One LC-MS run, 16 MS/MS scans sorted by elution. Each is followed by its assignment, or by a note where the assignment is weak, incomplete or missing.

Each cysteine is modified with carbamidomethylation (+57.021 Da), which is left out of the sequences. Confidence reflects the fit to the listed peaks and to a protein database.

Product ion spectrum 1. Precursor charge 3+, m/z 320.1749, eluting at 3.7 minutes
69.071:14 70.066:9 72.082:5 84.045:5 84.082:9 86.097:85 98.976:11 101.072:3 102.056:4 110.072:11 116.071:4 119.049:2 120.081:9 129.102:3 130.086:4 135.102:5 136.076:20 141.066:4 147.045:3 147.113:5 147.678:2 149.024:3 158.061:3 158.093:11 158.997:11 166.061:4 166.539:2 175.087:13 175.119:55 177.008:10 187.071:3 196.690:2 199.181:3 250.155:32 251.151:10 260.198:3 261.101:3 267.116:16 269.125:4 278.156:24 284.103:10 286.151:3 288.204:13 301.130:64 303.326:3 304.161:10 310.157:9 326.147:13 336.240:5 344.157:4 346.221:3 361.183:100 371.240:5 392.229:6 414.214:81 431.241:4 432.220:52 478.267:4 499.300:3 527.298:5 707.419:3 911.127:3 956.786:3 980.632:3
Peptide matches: {"YHLIAGER": 0.99}
Calculated mass: 957.5032 Da; Protein's organism: Helicobacter pylori; Measured neutral mass: 957.503 Da
Marked peaks:
69.071 14 unknown
70.066 9 unknown
72.082 5 unknown
84.045 5 E-18 immonium
84.082 9 unknown
86.097 85 L/I immonium
98.976 11 unknown
101.072 3 unknown
102.056 4 E immonium
110.072 11 H immonium
116.071 4 unknown
119.049 2 unknown
120.081 9 unknown
129.102 3 unknown
130.086 4 unknown
135.102 5 unknown
136.076 20 Y immonium
141.066 4 unknown
147.045 3 unknown
147.113 5 unknown
147.678 2 unknown
149.024 3 unknown
158.061 3 unknown
158.093 11 y1-17
158.997 11 unknown
166.061 4 unknown
166.539 2 unknown
175.087 13 unknown
175.119 55 y1
177.008 10 unknown
187.071 3 GE internal
196.690 2 unknown
199.181 3 unknown
250.155 32 unknown
251.151 10 HL internal
260.198 3 unknown
261.101 3 unknown
267.116 16 unknown
269.125 4 unknown
278.156 24 unknown
284.103 10 unknown
286.151 3 y2-18
288.204 13 unknown
301.130 64 b2
303.326 3 unknown
304.161 10 y2
310.157 9 unknown
326.147 13 unknown
336.240 5 unknown
344.157 4 y3-17
346.221 3 unknown
361.183 100 y3
371.240 5 unknown
392.229 6 unknown
414.214 81 b3
431.241 4 unknown
432.220 52 y4
478.267 4 unknown
499.300 3 a4
527.298 5 b4
707.419 3 unknown
911.127 3 unknown
956.786 3 unknown
980.632 3 unknown

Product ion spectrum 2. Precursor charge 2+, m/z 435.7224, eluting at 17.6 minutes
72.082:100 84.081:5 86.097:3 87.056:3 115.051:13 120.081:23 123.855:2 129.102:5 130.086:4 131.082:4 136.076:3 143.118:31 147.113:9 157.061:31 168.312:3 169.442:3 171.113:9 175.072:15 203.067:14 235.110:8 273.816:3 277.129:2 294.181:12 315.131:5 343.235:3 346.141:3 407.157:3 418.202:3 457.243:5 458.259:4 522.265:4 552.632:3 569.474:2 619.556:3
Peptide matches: {"VANEYFK": 0.90}
Calculated mass: 869.4283 Da; Protein's organism: Helicobacter pylori; Measured neutral mass: 869.430 Da
Marked peaks:
72.082 100 V immonium
84.081 5 K-17 immonium
86.097 3 unknown
87.056 3 N immonium
115.051 13 unknown
120.081 23 F immonium
123.855 2 unknown
129.102 5 y1-18
130.086 4 y1-17
131.082 4 unknown
136.076 3 Y immonium
143.118 31 a2
147.113 9 y1
157.061 31 unknown
168.312 3 unknown
169.442 3 unknown
171.113 9 b2
175.072 15 unknown
203.067 14 unknown
235.110 8 unknown
273.816 3 unknown
277.129 2 unknown
294.181 12 y2
315.131 5 ANE internal
343.235 3 unknown
346.141 3 unknown
407.157 3 NEY internal
418.202 3 unknown
457.243 5 y3
458.259 4 unknown
522.265 4 unknown
552.632 3 unknown
569.474 2 unknown
619.556 3 unknown

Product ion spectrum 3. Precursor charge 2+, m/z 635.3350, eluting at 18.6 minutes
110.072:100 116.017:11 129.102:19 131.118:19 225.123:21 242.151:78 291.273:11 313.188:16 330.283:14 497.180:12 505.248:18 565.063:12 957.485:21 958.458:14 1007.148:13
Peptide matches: {"IQAPLQNPM(ox)NK": 0.90}
Calculated mass: 1268.6547 Da; Measured neutral mass: 1268.655 Da
Marked peaks:
110.072 100 unknown
116.017 11 unknown
129.102 19 y1-18
131.118 19 unknown
225.123 21 b2-17
242.151 78 b2
291.273 11 unknown
313.188 16 b3
330.283 14 unknown
497.180 12 unknown
505.248 18 y4
565.063 12 unknown
957.485 21 y8
958.458 14 unknown
1007.148 13 unknown

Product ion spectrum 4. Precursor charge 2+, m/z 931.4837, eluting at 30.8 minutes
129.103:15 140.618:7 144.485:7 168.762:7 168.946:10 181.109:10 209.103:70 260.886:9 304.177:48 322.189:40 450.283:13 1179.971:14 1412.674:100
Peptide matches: {"HALKPSEVNISHECLK": 0.60}
Measured neutral mass: 1860.953 Da
Marked peaks:
129.103 15 y1-18
140.618 7 unknown
144.485 7 unknown
168.762 7 unknown
168.946 10 unknown
181.109 10 a2
209.103 70 b2
260.886 9 unknown
304.177 48 b3-18
322.189 40 b3
450.283 13 b4
1179.971 14 unknown
1412.674 100 y12

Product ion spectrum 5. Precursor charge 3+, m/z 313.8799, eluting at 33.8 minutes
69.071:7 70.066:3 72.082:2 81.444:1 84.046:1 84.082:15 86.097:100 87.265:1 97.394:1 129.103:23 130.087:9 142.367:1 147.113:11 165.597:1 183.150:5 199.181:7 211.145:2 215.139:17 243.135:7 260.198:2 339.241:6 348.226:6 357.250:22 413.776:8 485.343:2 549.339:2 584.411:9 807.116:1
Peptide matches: {"ILEVKPLK": 0.98}
Calculated mass: 938.6165 Da; Measured neutral mass: 938.618 Da
Marked peaks:
69.071 7 unknown
70.066 3 P immonium
72.082 2 V immonium
81.444 1 unknown
84.046 1 E-18 immonium
84.082 15 K-17 immonium
86.097 100 L/I immonium
87.265 1 unknown
97.394 1 unknown
129.103 23 y1-18
130.087 9 y1-17
142.367 1 unknown
147.113 11 y1
165.597 1 unknown
183.150 5 PL-28 internal
199.181 7 a2
211.145 2 PL internal
215.139 17 LE-28 internal
243.135 7 LE internal
260.198 2 y2
339.241 6 y3-18
348.226 6 y6-18(2+)
357.250 22 y3
413.776 8 y7(2+)
485.343 2 y4
549.339 2 unknown
584.411 9 y5
807.116 1 unknown

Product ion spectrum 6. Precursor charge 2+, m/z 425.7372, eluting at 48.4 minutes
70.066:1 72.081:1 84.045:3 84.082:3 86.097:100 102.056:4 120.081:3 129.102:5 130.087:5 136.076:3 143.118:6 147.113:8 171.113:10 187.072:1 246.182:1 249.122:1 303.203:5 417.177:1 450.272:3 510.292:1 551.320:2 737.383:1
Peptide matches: {"LGETFGVK": 0.99}
Calculated mass: 849.4596 Da; Measured neutral mass: 849.460 Da
Marked peaks:
70.066 1 unknown
72.081 1 V immonium
84.045 3 E-18 immonium
84.082 3 K-17 immonium
86.097 100 L/I immonium
102.056 4 E immonium
120.081 3 F immonium
129.102 5 y1-18
130.087 5 y1-17
136.076 3 unknown
143.118 6 a2
147.113 8 y1
171.113 10 b2
187.072 1 GE internal
246.182 1 y2
249.122 1 TF internal
303.203 5 y3
417.177 1 unknown
450.272 3 y4
510.292 1 unknown
551.320 2 y5
737.383 1 y7

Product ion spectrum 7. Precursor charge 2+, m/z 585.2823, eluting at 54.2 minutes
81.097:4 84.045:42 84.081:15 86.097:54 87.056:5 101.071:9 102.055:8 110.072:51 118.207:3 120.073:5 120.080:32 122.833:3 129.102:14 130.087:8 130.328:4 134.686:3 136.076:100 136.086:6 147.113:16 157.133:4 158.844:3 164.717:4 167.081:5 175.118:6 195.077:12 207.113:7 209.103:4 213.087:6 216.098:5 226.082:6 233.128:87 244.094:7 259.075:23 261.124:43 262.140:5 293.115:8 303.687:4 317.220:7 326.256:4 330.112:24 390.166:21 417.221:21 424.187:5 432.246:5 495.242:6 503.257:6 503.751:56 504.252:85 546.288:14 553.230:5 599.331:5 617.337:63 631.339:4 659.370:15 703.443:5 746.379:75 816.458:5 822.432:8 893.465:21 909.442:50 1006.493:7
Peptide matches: {"YPYELSGGQR": 0.99}
Calculated mass: 1168.5513 Da; Measured neutral mass: 1168.550 Da
Marked peaks:
81.097 4 unknown
84.045 42 E-18 immonium
84.081 15 unknown
86.097 54 L/I immonium
87.056 5 unknown
101.071 9 Q immonium
102.055 8 E immonium
110.072 51 unknown
118.207 3 unknown
120.073 5 unknown
120.080 32 unknown
122.833 3 unknown
129.102 14 unknown
130.087 8 unknown
130.328 4 unknown
134.686 3 unknown
136.076 100 Y immonium
136.086 6 unknown
147.113 16 unknown
157.133 4 unknown
158.844 3 unknown
164.717 4 unknown
167.081 5 unknown
175.118 6 y1
195.077 12 unknown
207.113 7 unknown
209.103 4 unknown
213.087 6 unknown
216.098 5 unknown
226.082 6 unknown
233.128 87 a2
244.094 7 unknown
259.075 23 unknown
261.124 43 b2
262.140 5 unknown
293.115 8 YE internal
303.687 4 unknown
317.220 7 unknown
326.256 4 unknown
330.112 24 unknown
390.166 21 PYE internal
417.221 21 y4
424.187 5 b3
432.246 5 unknown
495.242 6 y9-17(2+)
503.257 6 unknown
503.751 56 y9(2+)
504.252 85 y5
546.288 14 unknown
553.230 5 b4
599.331 5 y6-18
617.337 63 y6
631.339 4 unknown
659.370 15 unknown
703.443 5 unknown
746.379 75 y7
816.458 5 unknown
822.432 8 unknown
893.465 21 unknown
909.442 50 y8
1006.493 7 y9

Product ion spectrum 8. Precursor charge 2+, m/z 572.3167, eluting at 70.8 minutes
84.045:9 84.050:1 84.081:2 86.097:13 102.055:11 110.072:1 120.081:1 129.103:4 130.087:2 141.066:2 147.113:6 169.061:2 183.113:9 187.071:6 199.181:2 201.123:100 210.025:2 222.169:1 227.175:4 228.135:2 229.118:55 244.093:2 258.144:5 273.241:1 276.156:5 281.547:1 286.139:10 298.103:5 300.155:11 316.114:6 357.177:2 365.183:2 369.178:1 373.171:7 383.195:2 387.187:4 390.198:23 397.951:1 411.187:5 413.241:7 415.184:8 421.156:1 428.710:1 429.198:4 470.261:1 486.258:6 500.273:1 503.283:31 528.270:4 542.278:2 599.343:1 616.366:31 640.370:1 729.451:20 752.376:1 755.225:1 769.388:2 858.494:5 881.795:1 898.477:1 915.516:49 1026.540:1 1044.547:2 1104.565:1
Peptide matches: {"VEGEIILNEK": 0.99}
Calculated mass: 1142.6183 Da; Protein's organism: Helicobacter pylori; Measured neutral mass: 1142.619 Da
Marked peaks:
84.045 9 E-18 immonium
84.050 1 unknown
84.081 2 K-17 immonium
86.097 13 L/I immonium
102.055 11 E immonium
110.072 1 unknown
120.081 1 unknown
129.103 4 y1-18
130.087 2 y1-17
141.066 2 unknown
147.113 6 y1
169.061 2 EG-18 internal
183.113 9 unknown
187.071 6 EG internal
199.181 2 II-28 internal
201.123 100 a2
210.025 2 unknown
222.169 1 unknown
227.175 4 II internal
228.135 2 LN internal
229.118 55 b2
244.093 2 NE internal
258.144 5 a3
273.241 1 unknown
276.156 5 y2
281.547 1 unknown
286.139 10 b3
298.103 5 EGE-18 internal
300.155 11 GEI internal
316.114 6 EGE internal
357.177 2 LNE internal
365.183 2 unknown
369.178 1 unknown
373.171 7 y3-17
383.195 2 unknown
387.187 4 a4
390.198 23 y3
397.951 1 unknown
411.187 5 unknown
413.241 7 GEII internal
415.184 8 b4
421.156 1 unknown
428.710 1 unknown
429.198 4 EGEI internal
470.261 1 ILNE internal
486.258 6 y4-17
500.273 1 a5
503.283 31 y4
528.270 4 b5
542.278 2 unknown
599.343 1 y5-17
616.366 31 y5
640.370 1 unknown
729.451 20 y6
752.376 1 unknown
755.225 1 unknown
769.388 2 unknown
858.494 5 y7
881.795 1 unknown
898.477 1 unknown
915.516 49 y8
1026.540 1 y9-18
1044.547 2 unknown
1104.565 1 unknown

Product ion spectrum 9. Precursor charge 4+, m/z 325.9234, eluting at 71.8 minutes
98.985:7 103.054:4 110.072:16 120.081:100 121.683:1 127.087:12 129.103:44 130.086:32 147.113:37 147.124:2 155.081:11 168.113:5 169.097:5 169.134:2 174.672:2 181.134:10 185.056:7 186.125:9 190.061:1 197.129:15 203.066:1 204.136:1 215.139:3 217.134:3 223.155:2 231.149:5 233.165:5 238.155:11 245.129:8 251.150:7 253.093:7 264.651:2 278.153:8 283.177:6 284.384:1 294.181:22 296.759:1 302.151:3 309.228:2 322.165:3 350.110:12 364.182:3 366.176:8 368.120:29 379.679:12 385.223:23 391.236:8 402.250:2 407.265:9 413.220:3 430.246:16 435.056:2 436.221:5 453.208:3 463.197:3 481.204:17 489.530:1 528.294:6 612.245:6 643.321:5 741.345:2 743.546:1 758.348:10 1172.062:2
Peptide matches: {"KGPFIDDHLMK": 0.99}
Calculated mass: 1299.6645 Da; Protein's organism: Helicobacter pylori; Measured neutral mass: 1299.664 Da
Marked peaks:
98.985 7 unknown
103.054 4 unknown
110.072 16 H immonium
120.081 100 F immonium
121.683 1 unknown
127.087 12 GP-28 internal
129.103 44 y1-18
130.086 32 y1-17
147.113 37 y1
147.124 2 unknown
155.081 11 GP internal
168.113 5 b2-18
169.097 5 b2-17
169.134 2 unknown
174.672 2 unknown
181.134 10 unknown
185.056 7 unknown
186.125 9 b2
190.061 1 unknown
197.129 15 unknown
203.066 1 unknown
204.136 1 unknown
215.139 3 unknown
217.134 3 PF-28 internal
223.155 2 HL-28 internal
231.149 5 unknown
233.165 5 unknown
238.155 11 unknown
245.129 8 PF internal
251.150 7 HL internal
253.093 7 DH internal
264.651 2 y4(2+)
278.153 8 y2
283.177 6 b3
284.384 1 unknown
294.181 22 unknown
296.759 1 unknown
302.151 3 GPF internal
309.228 2 unknown
322.165 3 y5(2+)
350.110 12 unknown
364.182 3 unknown
366.176 8 DHL internal
368.120 29 DDH internal
379.679 12 y6(2+)
385.223 23 unknown
391.236 8 y3
402.250 2 a4
407.265 9 unknown
413.220 3 b4-17
430.246 16 b4
435.056 2 unknown
436.221 5 y7(2+)
453.208 3 unknown
463.197 3 unknown
481.204 17 IDDH internal
489.530 1 unknown
528.294 6 y4
612.245 6 unknown
643.321 5 y5
741.345 2 unknown
743.546 1 unknown
758.348 10 y6
1172.062 2 unknown

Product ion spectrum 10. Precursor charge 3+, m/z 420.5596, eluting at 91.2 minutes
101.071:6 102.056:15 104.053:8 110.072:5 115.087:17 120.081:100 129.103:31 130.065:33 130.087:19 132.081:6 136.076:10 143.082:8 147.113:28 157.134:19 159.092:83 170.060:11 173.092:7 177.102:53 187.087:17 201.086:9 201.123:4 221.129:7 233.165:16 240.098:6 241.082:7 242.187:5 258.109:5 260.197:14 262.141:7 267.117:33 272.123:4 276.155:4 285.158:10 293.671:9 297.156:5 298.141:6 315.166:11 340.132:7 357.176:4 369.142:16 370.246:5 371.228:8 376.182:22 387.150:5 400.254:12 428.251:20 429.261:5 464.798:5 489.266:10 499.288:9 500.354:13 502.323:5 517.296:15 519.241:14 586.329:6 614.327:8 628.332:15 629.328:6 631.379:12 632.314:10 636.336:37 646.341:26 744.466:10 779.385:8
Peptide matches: {"KADLWEEQLK": 0.99}
Calculated mass: 1258.6558 Da; Measured neutral mass: 1258.657 Da
Marked peaks:
101.071 6 Q immonium
102.056 15 E immonium
104.053 8 unknown
110.072 5 unknown
115.087 17 unknown
120.081 100 unknown
129.103 31 y1-18
130.065 33 unknown
130.087 19 y1-17
132.081 6 unknown
136.076 10 unknown
143.082 8 unknown
147.113 28 y1
157.134 19 unknown
159.092 83 W immonium
170.060 11 unknown
173.092 7 unknown
177.102 53 unknown
187.087 17 unknown
201.086 9 unknown
201.123 4 unknown
221.129 7 unknown
233.165 16 unknown
240.098 6 unknown
241.082 7 unknown
242.187 5 y2-18
258.109 5 unknown
260.197 14 y2
262.141 7 unknown
267.117 33 unknown
272.123 4 unknown
276.155 4 unknown
285.158 10 unknown
293.671 9 unknown
297.156 5 b3-18
298.141 6 b3-17
315.166 11 b3
340.132 7 unknown
357.176 4 unknown
369.142 16 EEQ-18 internal
370.246 5 y3-18
371.228 8 y3-17
376.182 22 unknown
387.150 5 EEQ internal
400.254 12 a4
428.251 20 b4
429.261 5 unknown
464.798 5 unknown
489.266 10 unknown
499.288 9 y4-18
500.354 13 unknown
502.323 5 unknown
517.296 15 y4
519.241 14 unknown
586.329 6 unknown
614.327 8 b5
628.332 15 y5-18
629.328 6 unknown
631.379 12 unknown
632.314 10 unknown
636.336 37 unknown
646.341 26 y5
744.466 10 unknown
779.385 8 unknown

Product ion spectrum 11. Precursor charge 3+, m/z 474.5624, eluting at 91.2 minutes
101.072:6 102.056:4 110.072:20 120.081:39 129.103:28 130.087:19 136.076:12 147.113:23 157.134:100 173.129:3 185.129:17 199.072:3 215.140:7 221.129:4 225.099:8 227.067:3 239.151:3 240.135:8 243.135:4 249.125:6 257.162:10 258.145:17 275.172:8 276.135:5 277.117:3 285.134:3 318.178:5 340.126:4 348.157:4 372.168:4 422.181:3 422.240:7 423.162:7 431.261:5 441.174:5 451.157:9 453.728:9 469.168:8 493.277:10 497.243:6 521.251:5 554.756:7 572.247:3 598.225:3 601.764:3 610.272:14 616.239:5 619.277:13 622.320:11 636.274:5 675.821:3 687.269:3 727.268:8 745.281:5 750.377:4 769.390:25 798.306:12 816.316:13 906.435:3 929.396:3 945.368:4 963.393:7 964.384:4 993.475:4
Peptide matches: {"ALEDSHFEAFQK": 0.99}
Calculated mass: 1420.6623 Da; Protein's organism: Helicobacter pylori; Measured neutral mass: 1420.665 Da
Marked peaks:
101.072 6 Q immonium
102.056 4 E immonium
110.072 20 H immonium
120.081 39 F immonium
129.103 28 y1-18
130.087 19 y1-17
136.076 12 unknown
147.113 23 y1
157.134 100 a2
173.129 3 unknown
185.129 17 b2
199.072 3 unknown
215.140 7 LE-28 internal
221.129 4 unknown
225.099 8 SH internal
227.067 3 unknown
239.151 3 unknown
240.135 8 unknown
243.135 4 LE internal
249.125 6 FE-28 internal
257.162 10 y2-18
258.145 17 y2-17
275.172 8 y2
276.135 5 FQ internal
277.117 3 FE internal
285.134 3 HF internal
318.178 5 unknown
340.126 4 DSH internal
348.157 4 FEA internal
372.168 4 SHF internal
422.181 3 unknown
422.240 7 y3
423.162 7 unknown
431.261 5 unknown
441.174 5 unknown
451.157 9 unknown
453.728 9 y7(2+)
469.168 8 EDSH internal
493.277 10 y4
497.243 6 y8(2+)
521.251 5 unknown
554.756 7 y9(2+)
572.247 3 unknown
598.225 3 unknown
601.764 3 unknown
610.272 14 y10-18(2+)
616.239 5 unknown
619.277 13 y10(2+)
622.320 11 y5
636.274 5 unknown
675.821 3 y11(2+)
687.269 3 unknown
727.268 8 unknown
745.281 5 unknown
750.377 4 unknown
769.390 25 y6
798.306 12 unknown
816.316 13 unknown
906.435 3 unknown
929.396 3 b8
945.368 4 unknown
963.393 7 unknown
964.384 4 unknown
993.475 4 y8

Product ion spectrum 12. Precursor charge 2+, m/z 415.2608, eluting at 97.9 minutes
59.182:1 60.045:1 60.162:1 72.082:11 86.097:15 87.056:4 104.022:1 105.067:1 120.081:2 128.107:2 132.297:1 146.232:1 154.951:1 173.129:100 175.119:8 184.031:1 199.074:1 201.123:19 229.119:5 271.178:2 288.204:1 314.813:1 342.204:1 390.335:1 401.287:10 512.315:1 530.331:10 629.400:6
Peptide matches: {"SIVEIIR": 0.70, "SIVELLR": 0.25}
The sequence fits with Ile and with Leu.
Measured neutral mass: 828.507 Da
Marked peaks (first sequence):
59.182 1 unknown
60.045 1 a1
60.162 1 unknown
72.082 11 V immonium
86.097 15 L/I immonium
87.056 4 unknown
104.022 1 unknown
105.067 1 unknown
120.081 2 unknown
128.107 2 unknown
132.297 1 unknown
146.232 1 unknown
154.951 1 unknown
173.129 100 a2
175.119 8 y1
184.031 1 unknown
199.074 1 unknown
201.123 19 b2
229.119 5 VE internal
271.178 2 y2-17
288.204 1 y2
314.813 1 unknown
342.204 1 IVE internal
390.335 1 unknown
401.287 10 y3
512.315 1 y4-18
530.331 10 y4
629.400 6 y5

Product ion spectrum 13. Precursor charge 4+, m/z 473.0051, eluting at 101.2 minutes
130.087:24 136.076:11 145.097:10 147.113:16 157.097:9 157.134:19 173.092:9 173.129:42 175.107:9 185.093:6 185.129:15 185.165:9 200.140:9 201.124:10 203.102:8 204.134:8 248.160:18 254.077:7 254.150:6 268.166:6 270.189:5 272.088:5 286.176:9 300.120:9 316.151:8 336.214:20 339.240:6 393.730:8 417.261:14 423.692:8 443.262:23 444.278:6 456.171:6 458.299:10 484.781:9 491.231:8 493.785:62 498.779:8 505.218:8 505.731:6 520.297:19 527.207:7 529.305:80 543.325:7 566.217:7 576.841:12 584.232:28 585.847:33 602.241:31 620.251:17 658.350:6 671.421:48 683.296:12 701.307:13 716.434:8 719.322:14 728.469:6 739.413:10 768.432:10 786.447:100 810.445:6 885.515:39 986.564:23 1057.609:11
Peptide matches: {"TTDSSAGVLATVDGRPITK": 0.99}
Calculated mass: 1887.9902 Da; Protein's organism: Helicobacter pylori; Measured neutral mass: 1887.991 Da
Marked peaks:
130.087 24 y1-17
136.076 11 unknown
145.097 10 AT-28 internal
147.113 16 y1
157.097 9 GV internal
157.134 19 LA-28 internal
173.092 9 AT internal
173.129 42 TV-28 internal
175.107 9 a2
185.093 6 b2-18
185.129 15 LA internal
185.165 9 unknown
200.140 9 unknown
201.124 10 TV internal
203.102 8 b2
204.134 8 unknown
248.160 18 y2
254.077 7 unknown
254.150 6 unknown
268.166 6 LAT-18 internal
270.189 5 unknown
272.088 5 unknown
286.176 9 LAT internal
300.120 9 b3-18
316.151 8 TVD internal
336.214 20 y6(2+)
339.240 6 unknown
393.730 8 y7(2+)
417.261 14 unknown
423.692 8 unknown
443.262 23 y8(2+)
444.278 6 unknown
456.171 6 unknown
458.299 10 y4
484.781 9 y9-18(2+)
491.231 8 unknown
493.785 62 y9(2+)
498.779 8 unknown
505.218 8 unknown
505.731 6 unknown
520.297 19 y10-18(2+)
527.207 7 unknown
529.305 80 y10(2+)
543.325 7 unknown
566.217 7 unknown
576.841 12 y11-18(2+)
584.232 28 unknown
585.847 33 y11(2+)
602.241 31 b7-18
620.251 17 b7
658.350 6 unknown
671.421 48 y6
683.296 12 unknown
701.307 13 b8-18
716.434 8 unknown
719.322 14 b8
728.469 6 unknown
739.413 10 unknown
768.432 10 y7-18
786.447 100 y7
810.445 6 unknown
885.515 39 y8
986.564 23 y9
1057.609 11 y10

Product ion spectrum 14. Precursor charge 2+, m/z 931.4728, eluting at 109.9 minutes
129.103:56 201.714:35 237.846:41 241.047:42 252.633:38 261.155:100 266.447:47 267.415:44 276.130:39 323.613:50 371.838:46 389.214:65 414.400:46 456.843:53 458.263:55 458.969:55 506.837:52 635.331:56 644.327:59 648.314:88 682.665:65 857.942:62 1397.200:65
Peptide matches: {"KSEIGETLNIECVQNK": 0.45, "KSELGETLNIECVQNK": 0.45}
The sequence fits with Ile and with Leu.
Measured neutral mass: 1860.931 Da
Marked peaks (first sequence):
129.103 56 y1-18
201.714 35 unknown
237.846 41 unknown
241.047 42 unknown
252.633 38 unknown
261.155 100 y2
266.447 47 unknown
267.415 44 unknown
276.130 39 unknown
323.613 50 unknown
371.838 46 unknown
389.214 65 y3
414.400 46 unknown
456.843 53 unknown
458.263 55 b4
458.969 55 unknown
506.837 52 unknown
635.331 56 unknown
644.327 59 b6
648.314 88 y5
682.665 65 unknown
857.942 62 unknown
1397.200 65 unknown

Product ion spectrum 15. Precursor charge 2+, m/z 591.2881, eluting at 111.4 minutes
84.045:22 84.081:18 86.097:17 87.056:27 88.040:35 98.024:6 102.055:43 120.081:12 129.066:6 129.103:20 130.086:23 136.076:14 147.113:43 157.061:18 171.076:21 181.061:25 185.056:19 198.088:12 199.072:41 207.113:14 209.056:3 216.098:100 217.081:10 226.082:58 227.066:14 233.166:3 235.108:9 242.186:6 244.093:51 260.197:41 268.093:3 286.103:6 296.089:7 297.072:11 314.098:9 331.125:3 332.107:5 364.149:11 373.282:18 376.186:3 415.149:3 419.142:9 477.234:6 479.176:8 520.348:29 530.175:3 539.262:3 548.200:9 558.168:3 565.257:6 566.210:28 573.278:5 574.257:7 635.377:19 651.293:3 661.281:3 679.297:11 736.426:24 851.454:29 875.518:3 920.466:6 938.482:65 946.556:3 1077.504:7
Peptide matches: {"NESDTDFILK": 0.99}
Calculated mass: 1180.5612 Da; Measured neutral mass: 1180.562 Da
Marked peaks:
84.045 22 E-18 immonium
84.081 18 K-17 immonium
86.097 17 L/I immonium
87.056 27 a1
88.040 35 D immonium
98.024 6 unknown
102.055 43 E immonium
120.081 12 F immonium
129.066 6 unknown
129.103 20 y1-18
130.086 23 y1-17
136.076 14 unknown
147.113 43 y1
157.061 18 unknown
171.076 21 unknown
181.061 25 unknown
185.056 19 unknown
198.088 12 unknown
199.072 41 ES-18 internal
207.113 14 unknown
209.056 3 unknown
216.098 100 a2
217.081 10 ES internal
226.082 58 b2-18
227.066 14 b2-17
233.166 3 unknown
235.108 9 unknown
242.186 6 y2-18
244.093 51 b2
260.197 41 y2
268.093 3 unknown
286.103 6 unknown
296.089 7 unknown
297.072 11 unknown
314.098 9 b3-17
331.125 3 b3
332.107 5 ESD internal
364.149 11 TDF internal
373.282 18 y3
376.186 3 DFI internal
415.149 3 unknown
419.142 9 SDTD internal
477.234 6 TDFI internal
479.176 8 DTDF internal
520.348 29 y4
530.175 3 b5-17
539.262 3 unknown
548.200 9 unknown
558.168 3 unknown
565.257 6 unknown
566.210 28 unknown
573.278 5 unknown
574.257 7 unknown
635.377 19 y5
651.293 3 unknown
661.281 3 unknown
679.297 11 unknown
736.426 24 y6
851.454 29 y7
875.518 3 unknown
920.466 6 y8-18
938.482 65 y8
946.556 3 unknown
1077.504 7 unknown

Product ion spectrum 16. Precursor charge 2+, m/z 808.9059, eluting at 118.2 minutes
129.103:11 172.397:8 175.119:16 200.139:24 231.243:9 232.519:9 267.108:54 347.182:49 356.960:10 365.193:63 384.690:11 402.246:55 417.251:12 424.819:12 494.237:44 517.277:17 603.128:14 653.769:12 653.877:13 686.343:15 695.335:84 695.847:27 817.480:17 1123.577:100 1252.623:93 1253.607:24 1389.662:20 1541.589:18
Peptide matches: {"NIHEGSYSLVDLNR": 0.90}
Calculated mass: 1615.7954 Da; Protein's organism: Helicobacter pylori; Measured neutral mass: 1615.797 Da
Marked peaks:
129.103 11 unknown
172.397 8 unknown
175.119 16 y1
200.139 24 a2
231.243 9 unknown
232.519 9 unknown
267.108 54 HE internal
347.182 49 b3-18
356.960 10 unknown
365.193 63 b3
384.690 11 unknown
402.246 55 y3
417.251 12 unknown
424.819 12 unknown
494.237 44 b4
517.277 17 y4
603.128 14 unknown
653.769 12 unknown
653.877 13 unknown
686.343 15 y12-18(2+)
695.335 84 y12(2+)
695.847 27 unknown
817.480 17 unknown
1123.577 100 y10
1252.623 93 y11
1253.607 24 unknown
1389.662 20 y12
1541.589 18 unknown

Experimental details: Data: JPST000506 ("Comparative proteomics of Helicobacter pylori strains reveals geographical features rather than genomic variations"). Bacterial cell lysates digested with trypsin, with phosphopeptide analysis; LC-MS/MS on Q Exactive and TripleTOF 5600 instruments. The sample: organism: Helicobacter pylori. Peptides were produced with trypsin as the protease.